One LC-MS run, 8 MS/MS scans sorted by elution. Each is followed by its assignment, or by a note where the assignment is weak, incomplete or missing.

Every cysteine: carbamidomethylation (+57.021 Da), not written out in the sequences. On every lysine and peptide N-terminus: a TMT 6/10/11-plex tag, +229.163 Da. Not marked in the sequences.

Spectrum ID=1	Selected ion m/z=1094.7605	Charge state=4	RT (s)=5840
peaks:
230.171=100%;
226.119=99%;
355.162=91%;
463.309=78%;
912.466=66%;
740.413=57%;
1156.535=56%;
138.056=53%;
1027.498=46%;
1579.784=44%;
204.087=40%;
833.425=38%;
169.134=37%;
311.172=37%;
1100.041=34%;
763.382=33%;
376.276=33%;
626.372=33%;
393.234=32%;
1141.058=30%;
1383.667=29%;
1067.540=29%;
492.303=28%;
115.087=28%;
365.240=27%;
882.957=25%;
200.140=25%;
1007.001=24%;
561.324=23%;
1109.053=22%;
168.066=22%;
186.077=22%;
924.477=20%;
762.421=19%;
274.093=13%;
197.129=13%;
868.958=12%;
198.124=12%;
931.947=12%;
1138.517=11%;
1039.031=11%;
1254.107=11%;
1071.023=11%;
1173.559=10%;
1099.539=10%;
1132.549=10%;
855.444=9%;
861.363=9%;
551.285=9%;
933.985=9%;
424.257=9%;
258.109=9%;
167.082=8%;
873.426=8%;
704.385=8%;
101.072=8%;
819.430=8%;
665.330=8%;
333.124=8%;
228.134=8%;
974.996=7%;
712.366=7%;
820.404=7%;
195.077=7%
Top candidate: YVS[Phospho]SDGTEKEEVTM[Oxidation]QGM[Oxidation]PQEPVNIEDGDNYSK
ID confidence: highly likely, 85%
Other contenders: YVSS[Phospho]DGTEKEEVTM[Oxidation]QGM[Oxidation]PQEPVNIEDGDNYSK - less likely, 10%
The peaks do not settle the modification site.
Matched peaks under the best match: immonium Q = 101.072, internal PV-CO = 169.134, internal PV = 197.129, internal PQ-CO = 198.124, internal NI-CO = 200.140, internal PQ = 226.119, internal NI = 228.134, tag ion = 230.171, internal QE = 258.109, internal PVN = 311.172, internal M[Oxidation]QG = 333.124, internal PQE = 355.162, a1 = 365.240, y1 = 376.276, b1 = 393.234, internal PVNI = 424.257, y2 = 463.309, b2 = 492.303, internal PQEPV = 551.285, b3-H3PO4 = 561.324, y3 = 626.372, internal PQEPVN = 665.330, b9-H3PO4(2+) = 704.385, y4 = 740.413, b5-H3PO4 = 763.382, b6-H3PO4 = 820.404, b11-H3PO4(2+) = 833.425, y5 = 855.444, b5 = 861.363, b12-H3PO4(2+) = 882.957, y6 = 912.466, b12(2+) = 931.947, b14-H3PO4(2+) = 1007.001, y7 = 1027.498, b15-H3PO4(2+) = 1071.023, b16-H3PO4(2+) = 1099.539, y8-H2O = 1138.517, y8 = 1156.535, y10 = 1383.667, y12 = 1579.784

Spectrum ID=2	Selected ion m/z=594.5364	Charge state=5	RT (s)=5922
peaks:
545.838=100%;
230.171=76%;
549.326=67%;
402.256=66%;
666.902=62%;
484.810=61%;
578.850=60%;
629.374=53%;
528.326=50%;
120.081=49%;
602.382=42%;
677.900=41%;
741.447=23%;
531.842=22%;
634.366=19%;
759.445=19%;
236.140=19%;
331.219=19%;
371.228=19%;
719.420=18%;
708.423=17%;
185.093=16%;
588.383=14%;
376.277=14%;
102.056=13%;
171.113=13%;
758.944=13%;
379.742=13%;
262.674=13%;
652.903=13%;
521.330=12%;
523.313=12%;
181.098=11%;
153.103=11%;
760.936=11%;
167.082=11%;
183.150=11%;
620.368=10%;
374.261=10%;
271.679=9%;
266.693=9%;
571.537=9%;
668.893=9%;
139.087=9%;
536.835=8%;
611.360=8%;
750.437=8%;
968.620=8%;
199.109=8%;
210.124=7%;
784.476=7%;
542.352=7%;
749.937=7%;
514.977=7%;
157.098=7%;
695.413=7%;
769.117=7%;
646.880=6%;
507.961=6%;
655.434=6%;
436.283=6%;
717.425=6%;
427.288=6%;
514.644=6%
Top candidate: TAFPSKLETT[Phospho]PTTSPLPERK
ID confidence: highly likely, 90%
Other contenders: TAFPSKLET[Phospho]TPTTSPLPERK - less likely, 10%
The peaks do not settle the modification site.
Matched peaks under the best match: immonium E = 102.056, immonium F = 120.081, internal PS-CO = 157.098, internal PS-H2O = 167.082, internal PT-CO = 171.113, internal PT-H2O = 181.098, internal PS = 185.093, internal PT = 199.109, tag ion = 230.171, y2(2+) = 266.693, b1 = 331.219, y4-NH3(2+) = 371.228, a2 = 374.261, y1 = 376.277, y4(2+) = 379.742, b2 = 402.256, y5(2+) = 436.283, y6(2+) = 484.810, a3 = 521.330, y7(2+) = 528.326, b6-H2O(2+) = 536.835, internal PSK = 542.352, b6(2+) = 545.838, b3 = 549.326, y8(2+) = 578.850, b7(2+) = 602.382, y9-H2O(2+) = 620.368, y9(2+) = 629.374, internal PSKL = 655.434, b8(2+) = 666.902, y10-H2O(2+) = 668.893, y10(2+) = 677.900, b9-H2O(2+) = 708.423, b9(2+) = 717.425, y11-H3PO4(2+) = 719.420, y4-NH3 = 741.447, b10-H3PO4(2+) = 758.944, b10-H3PO4(2+) iso1 = 759.445, internal PSKLE = 784.476, y6 = 968.620

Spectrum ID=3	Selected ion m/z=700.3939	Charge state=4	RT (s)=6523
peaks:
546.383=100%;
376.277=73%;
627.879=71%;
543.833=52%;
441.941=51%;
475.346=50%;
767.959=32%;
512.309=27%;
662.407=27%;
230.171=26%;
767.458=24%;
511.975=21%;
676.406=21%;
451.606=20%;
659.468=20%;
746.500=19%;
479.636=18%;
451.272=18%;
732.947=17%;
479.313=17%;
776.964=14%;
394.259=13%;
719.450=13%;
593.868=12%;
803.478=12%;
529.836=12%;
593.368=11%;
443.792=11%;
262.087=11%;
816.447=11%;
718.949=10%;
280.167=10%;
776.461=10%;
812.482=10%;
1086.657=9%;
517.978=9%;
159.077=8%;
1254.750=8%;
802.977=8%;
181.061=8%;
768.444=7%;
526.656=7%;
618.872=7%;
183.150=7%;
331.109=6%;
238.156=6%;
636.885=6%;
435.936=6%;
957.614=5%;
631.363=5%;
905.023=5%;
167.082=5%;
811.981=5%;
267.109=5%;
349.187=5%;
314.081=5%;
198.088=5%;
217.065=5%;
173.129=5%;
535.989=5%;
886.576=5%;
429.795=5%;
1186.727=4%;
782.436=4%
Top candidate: AKEVAEVS[Phospho]PLSAANM[Oxidation]SIAVK
ID confidence: almost certain, 99%
Other contenders: nothing close
Matched peaks: internal SA = 159.077, tag ion = 230.171, internal NM[Oxidation] = 262.087, y1 = 376.277, b3(2+) = 394.259, b4(2+) = 443.792, y2 = 475.346, b5(2+) = 479.313, b6(2+) = 543.833, y3 = 546.383, b7(2+) = 593.368, b7(2+) iso1 = 593.868, b8-H3PO4(2+) = 627.879, y4 = 659.468, b9-H3PO4(2+) = 676.406, b10-H3PO4(2+) = 732.947, y5 = 746.500, b11-H3PO4(2+) = 776.461, b11-H3PO4(2+) iso1 = 776.964, b12-H3PO4(2+) = 811.981, b11-H2O(2+) = 816.447, b4 = 886.576, b5 = 957.614, b6 = 1086.657, b8-H3PO4 = 1254.750

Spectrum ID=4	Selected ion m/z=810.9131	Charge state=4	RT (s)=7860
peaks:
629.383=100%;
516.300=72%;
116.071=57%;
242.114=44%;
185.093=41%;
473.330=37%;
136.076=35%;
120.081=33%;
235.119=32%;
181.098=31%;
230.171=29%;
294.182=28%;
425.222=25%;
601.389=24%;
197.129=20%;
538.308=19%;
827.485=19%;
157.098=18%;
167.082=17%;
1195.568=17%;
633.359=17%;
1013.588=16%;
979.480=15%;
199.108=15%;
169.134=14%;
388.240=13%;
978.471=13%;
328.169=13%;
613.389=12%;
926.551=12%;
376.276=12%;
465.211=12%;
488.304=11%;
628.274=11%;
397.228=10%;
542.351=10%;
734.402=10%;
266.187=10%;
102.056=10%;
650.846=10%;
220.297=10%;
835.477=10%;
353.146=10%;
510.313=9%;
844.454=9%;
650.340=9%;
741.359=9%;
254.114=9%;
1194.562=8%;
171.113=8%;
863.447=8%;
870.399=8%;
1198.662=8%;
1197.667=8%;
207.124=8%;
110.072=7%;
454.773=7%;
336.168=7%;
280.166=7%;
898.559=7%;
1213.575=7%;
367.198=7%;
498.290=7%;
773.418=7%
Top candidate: GTQLPTVSPSPPVMIPTVPHTEYIEGS[Phospho]P
ID confidence: more likely than not, 65%
Other contenders: GTQLPTVSPSPPVMIPTVPHTEY[Phospho]IEGSP - less likely, 20%
The peaks do not settle the modification site.
Matched peaks under the best match: immonium E = 102.056, immonium H = 110.072, y1 = 116.071, immonium Y = 136.076, y2-H3PO4 = 185.093, tag ion = 230.171, y3-H3PO4 = 242.114, internal PPV = 294.182, internal PVM = 328.169, internal PHT = 336.168, b2 = 388.240, internal PPVM = 425.222, internal PHTE = 465.211, a3 = 488.304, b3-H2O = 498.290, b3 = 516.300, internal PPVMI = 538.308, a4 = 601.389, internal PHTEY = 628.274, b4 = 629.383, internal PHTEYI = 741.359, b6 = 827.485, a7 = 898.559, b7 = 926.551, b8 = 1013.588, b10 = 1197.667, b10 iso1 = 1198.662

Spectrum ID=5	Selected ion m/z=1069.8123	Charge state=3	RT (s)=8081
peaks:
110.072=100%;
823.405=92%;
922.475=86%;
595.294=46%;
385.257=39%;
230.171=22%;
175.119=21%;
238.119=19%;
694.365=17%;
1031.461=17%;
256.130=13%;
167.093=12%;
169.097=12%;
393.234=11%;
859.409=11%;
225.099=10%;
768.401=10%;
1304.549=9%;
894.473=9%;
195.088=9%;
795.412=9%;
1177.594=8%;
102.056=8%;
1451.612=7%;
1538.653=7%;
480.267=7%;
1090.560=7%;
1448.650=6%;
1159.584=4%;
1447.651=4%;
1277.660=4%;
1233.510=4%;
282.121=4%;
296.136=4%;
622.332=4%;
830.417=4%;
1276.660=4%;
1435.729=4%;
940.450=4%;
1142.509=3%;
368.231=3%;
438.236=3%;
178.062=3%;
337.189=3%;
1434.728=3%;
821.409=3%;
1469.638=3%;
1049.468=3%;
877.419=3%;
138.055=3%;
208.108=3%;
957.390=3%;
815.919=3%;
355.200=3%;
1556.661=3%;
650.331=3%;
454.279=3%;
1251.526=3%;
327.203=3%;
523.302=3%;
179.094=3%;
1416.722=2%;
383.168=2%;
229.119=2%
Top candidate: YSDVEVPASVTGHSFASDGDSGTCS[Phospho]PLR
ID confidence: highly likely, 90%
Other contenders: YSDVEVPASVTGHSFASDGDS[Phospho]GTCSPLR - less likely, 5%
The peaks do not settle the modification site.
Matched peaks under the best match: immonium E = 102.056, immonium H = 110.072, internal GH-CO = 167.093, internal PA = 169.097, y1 = 175.119, internal GH = 195.088, internal HS = 225.099, internal VE = 229.119, tag ion = 230.171, internal PAS-H2O = 238.119, internal PAS = 256.130, internal GHS = 282.121, internal TGH = 296.136, internal VPAS = 355.200, y3-NH3 = 368.231, internal TGHS = 383.168, y3 = 385.257, b1 = 393.234, y4-H3PO4 = 454.279, b2 = 480.267, b3 = 595.294, b4 = 694.365, a5 = 795.412, b5 = 823.405, y8-H3PO4 = 859.409, b6 = 922.475, y8 = 957.390, y10-H3PO4 = 1031.461, b8 = 1090.560, b9-H2O = 1159.584, b9 = 1177.594, y12-H3PO4 = 1233.510, b10 = 1276.660, b10 iso1 = 1277.660, y13-H3PO4 = 1304.549, b12-H2O = 1416.722, b12 = 1434.728, b12 iso1 = 1435.729, y15-H3PO4 = 1538.653

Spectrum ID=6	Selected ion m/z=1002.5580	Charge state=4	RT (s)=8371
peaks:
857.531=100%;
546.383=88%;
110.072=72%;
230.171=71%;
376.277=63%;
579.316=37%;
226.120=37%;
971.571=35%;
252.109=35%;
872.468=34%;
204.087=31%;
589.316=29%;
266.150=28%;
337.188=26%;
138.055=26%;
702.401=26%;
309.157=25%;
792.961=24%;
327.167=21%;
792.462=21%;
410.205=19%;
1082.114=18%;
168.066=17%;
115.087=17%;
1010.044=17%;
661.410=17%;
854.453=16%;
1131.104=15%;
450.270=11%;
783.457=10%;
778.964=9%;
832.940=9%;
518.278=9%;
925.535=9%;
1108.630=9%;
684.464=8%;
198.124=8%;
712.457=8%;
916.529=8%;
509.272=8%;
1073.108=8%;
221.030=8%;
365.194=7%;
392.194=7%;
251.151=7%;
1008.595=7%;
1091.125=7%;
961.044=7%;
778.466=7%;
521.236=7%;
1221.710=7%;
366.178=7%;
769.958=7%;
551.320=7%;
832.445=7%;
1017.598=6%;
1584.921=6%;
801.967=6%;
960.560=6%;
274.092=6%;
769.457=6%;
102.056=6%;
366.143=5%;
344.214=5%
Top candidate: NSSAITS[Phospho]PKGSLPPAALEPQTTVIHNPVDGIK
ID confidence: about even, 60%
Other contenders: NSSAIT[Phospho]SPKGSLPPAALEPQTTVIHNPVDGIK - less likely, 25%
The peaks do not settle the modification site.
Matched peaks under the best match: immonium E = 102.056, immonium H = 110.072, internal PQ-CO = 198.124, internal PQ = 226.120, tag ion = 230.171, internal IH = 251.151, internal HN = 252.109, internal PPA = 266.150, internal PQT-H2O = 309.157, internal PQT = 327.167, internal PPAA = 337.188, b1 = 344.214, internal IHN = 365.194, y1 = 376.277, internal PPAAL = 450.270, b3 = 518.278, y3 = 546.383, internal PPAALE = 579.316, b4 = 589.316, y4 = 661.410, b5 = 702.401, internal PKGSL = 712.457, b12-H3PO4(2+) = 792.462, b12-H3PO4(2+) iso1 = 792.961, b12-H2O(2+) = 832.445, b12-NH3(2+) = 832.940, y6 = 857.531, b7-H3PO4 = 872.468, b16-H3PO4(2+) = 960.560, y7 = 971.571, y8 = 1108.630, y9 = 1221.710

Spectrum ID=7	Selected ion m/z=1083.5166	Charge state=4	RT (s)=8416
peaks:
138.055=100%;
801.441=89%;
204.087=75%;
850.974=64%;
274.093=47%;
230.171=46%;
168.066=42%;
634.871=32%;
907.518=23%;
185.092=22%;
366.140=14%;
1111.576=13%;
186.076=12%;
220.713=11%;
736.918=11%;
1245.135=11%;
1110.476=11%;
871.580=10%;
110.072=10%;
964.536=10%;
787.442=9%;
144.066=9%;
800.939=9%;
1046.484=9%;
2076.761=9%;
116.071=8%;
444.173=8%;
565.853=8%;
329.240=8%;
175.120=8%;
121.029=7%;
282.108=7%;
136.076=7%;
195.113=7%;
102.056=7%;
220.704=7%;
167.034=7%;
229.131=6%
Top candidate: VGGAKPAGGDFGEVLNS[Phospho]TANATSTMTTEPPPEQM[Oxidation]TESP
ID confidence: less likely, 20%
Other contenders: VGGAKPAGGDFGEVLNSTANATSTM[Oxidation]TTEPPPEQMTES[Phospho]P - less likely, 10%; VGGAKPAGGDFGEVLNSTANATS[Phospho]TM[Oxidation]TTEPPPEQMTESP - less likely, 5%; VGGAKPAGGDFGEVLNS[Phospho]TANATSTM[Oxidation]TTEPPPEQMTESP - less likely, 5%
The peaks do not settle the modification site.
Matched peaks under the best match: immonium E = 102.056, y1 = 116.071, y2-H2O = 185.092, tag ion = 230.171, b1 = 329.240, b10(2+) = 634.871, b12(2+) = 736.918, b13(2+) = 801.441, b14(2+) = 850.974, b5 = 871.580, b15(2+) = 907.518, b16(2+) = 964.536, y10-H2O = 1110.476

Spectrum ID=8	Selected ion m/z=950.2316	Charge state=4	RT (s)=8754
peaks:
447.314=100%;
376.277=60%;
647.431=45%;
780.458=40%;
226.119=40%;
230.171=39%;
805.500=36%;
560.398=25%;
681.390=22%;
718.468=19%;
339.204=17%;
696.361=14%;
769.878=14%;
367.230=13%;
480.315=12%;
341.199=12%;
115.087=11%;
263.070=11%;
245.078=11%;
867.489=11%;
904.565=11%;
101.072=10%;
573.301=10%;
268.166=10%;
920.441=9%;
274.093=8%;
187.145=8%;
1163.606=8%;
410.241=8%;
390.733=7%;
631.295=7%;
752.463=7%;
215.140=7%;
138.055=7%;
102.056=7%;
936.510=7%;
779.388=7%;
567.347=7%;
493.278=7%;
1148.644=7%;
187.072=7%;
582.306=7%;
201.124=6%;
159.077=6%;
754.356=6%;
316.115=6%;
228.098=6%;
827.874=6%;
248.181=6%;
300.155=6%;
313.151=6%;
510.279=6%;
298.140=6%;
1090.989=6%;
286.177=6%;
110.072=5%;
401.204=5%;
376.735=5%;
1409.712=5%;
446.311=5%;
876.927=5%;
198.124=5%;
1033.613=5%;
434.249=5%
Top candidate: HLSNVSSTGS[Phospho]IDM[Oxidation]VDSPQLATLADEVSASLAK
ID confidence: about even, 40%
Other contenders: HLSNVSS[Phospho]TGSIDM[Oxidation]VDSPQLATLADEVSASLAK - less likely, 30%; HLSNVSST[Phospho]GSIDM[Oxidation]VDSPQLATLADEVSASLAK - less likely, 25%
The peaks do not settle the modification site.
Matched peaks under the best match: immonium Q = 101.072, immonium E = 102.056, immonium H = 110.072, internal TG = 159.077, internal AD = 187.072, internal TL-CO = 187.145, internal PQ-CO = 198.124, internal LS = 201.124, internal TL = 215.140, internal PQ = 226.119, tag ion = 230.171, internal DE = 245.078, internal DM[Oxidation] = 263.070, internal LAT-H2O = 268.166, internal LAT = 286.177, internal LAD = 300.155, internal SPQ = 313.151, internal ADE = 316.115, internal PQL = 339.204, b4(2+) = 341.199, b1 = 367.230, y1 = 376.277, b5(2+) = 390.733, internal TLAD = 401.204, internal PQLA = 410.241, b6(2+) = 434.249, y2 = 447.314, b2 = 480.315, y3 = 560.398, b3 = 567.347, b10-H2O(2+) = 631.295, y4 = 647.431, b4 = 681.390, y5 = 718.468, a5 = 752.463, b12(2+) = 754.356, b5 = 780.458, y6 = 805.500, b13(2+) = 827.874, b6 = 867.489, y7 = 904.565, b7-H2O = 936.510, y8 = 1033.613, b18(2+) = 1090.989, y9 = 1148.644

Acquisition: Sample: Mus musculus. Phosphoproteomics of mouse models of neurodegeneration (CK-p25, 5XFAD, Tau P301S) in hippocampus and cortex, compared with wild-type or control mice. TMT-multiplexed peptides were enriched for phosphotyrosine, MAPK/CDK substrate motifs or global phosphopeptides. Sample conditions: method: TMT labelled, phosphopeptide enrichment, LC-MS/MS. Protease used: trypsin. The technique used to fragment the peptides was HCD.